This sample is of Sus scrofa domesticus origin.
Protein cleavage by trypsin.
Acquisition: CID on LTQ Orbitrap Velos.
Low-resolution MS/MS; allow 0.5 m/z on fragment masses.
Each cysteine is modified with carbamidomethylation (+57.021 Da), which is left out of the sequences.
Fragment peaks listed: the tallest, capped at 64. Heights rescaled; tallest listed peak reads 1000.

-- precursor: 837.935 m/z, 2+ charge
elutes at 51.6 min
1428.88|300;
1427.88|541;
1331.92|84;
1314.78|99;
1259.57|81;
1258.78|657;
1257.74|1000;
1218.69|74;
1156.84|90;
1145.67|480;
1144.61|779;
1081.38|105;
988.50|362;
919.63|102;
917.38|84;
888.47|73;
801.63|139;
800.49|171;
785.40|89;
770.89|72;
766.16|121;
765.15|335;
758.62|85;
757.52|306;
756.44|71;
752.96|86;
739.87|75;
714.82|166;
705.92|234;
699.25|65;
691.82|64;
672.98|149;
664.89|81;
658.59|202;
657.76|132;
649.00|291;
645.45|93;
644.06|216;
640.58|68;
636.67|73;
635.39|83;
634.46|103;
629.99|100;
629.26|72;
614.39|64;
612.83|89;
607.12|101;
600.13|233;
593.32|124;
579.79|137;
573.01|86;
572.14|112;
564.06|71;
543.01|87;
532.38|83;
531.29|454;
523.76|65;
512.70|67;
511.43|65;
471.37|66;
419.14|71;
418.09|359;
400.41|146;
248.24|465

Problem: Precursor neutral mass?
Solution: By the relation M = (m/z − 1.00728) × 2, M is 1673.855 Da.

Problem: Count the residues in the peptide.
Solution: Length: 17 residues.

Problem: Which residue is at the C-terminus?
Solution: Q, that is, glutamine.

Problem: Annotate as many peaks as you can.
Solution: 248.24 is y2; 400.41 is y4-H2O; 418.09 is y4; 419.14 is y4+i; 471.37 is b6-NH3; 531.29 is y5; 532.38 is y5+i; 757.52 is b8; 758.62 is b8+i; 765.15 is b16^2; 800.49 is a9; 988.50 is b10; 1144.61 is b12; 1145.67 is b12+i; 1257.74 is b13; 1258.78 is b13+i; 1314.78 is b14; 1331.92 is y13; 1427.88 is b15; 1428.88 is b15+i

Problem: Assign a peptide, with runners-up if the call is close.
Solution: TGNAGSRLACGVIGITQ
Estimated probability: 0.98

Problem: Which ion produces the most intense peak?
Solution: You are looking at b13 at m/z 1257.74, which corresponds to the first 13 residues (TGNAGSRLACGVI), charge 1+.

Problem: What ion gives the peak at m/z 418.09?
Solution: That peak, m/z 418.09, is y4: the last 4 residues (GITQ), charge 1+.

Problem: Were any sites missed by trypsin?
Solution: Count: 1. Location: after R7.